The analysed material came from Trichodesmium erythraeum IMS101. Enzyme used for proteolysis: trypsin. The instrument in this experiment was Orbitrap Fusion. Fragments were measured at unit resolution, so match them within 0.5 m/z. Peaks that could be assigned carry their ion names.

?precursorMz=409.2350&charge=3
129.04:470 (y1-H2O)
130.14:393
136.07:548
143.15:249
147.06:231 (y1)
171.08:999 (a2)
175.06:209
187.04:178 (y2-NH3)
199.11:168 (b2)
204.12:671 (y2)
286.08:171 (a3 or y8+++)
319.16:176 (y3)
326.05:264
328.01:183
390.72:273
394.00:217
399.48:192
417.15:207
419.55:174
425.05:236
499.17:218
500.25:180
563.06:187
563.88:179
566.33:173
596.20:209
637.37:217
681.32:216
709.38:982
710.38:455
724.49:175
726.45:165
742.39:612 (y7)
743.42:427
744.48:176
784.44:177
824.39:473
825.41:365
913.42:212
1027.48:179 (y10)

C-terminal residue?
Lysine (K)

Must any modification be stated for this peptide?
No, there is none to report.

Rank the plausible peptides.
VVDGLGRPIDGK
Certainty: firm, 99%
Could also be: none in contention

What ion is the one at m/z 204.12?
The signal at m/z 204.12 corresponds to y2, namely the last 2 residues (GK), charge 1+.

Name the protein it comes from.
ATP synthase subunit alpha (atpA, Q112Z6), residues 108 to 119.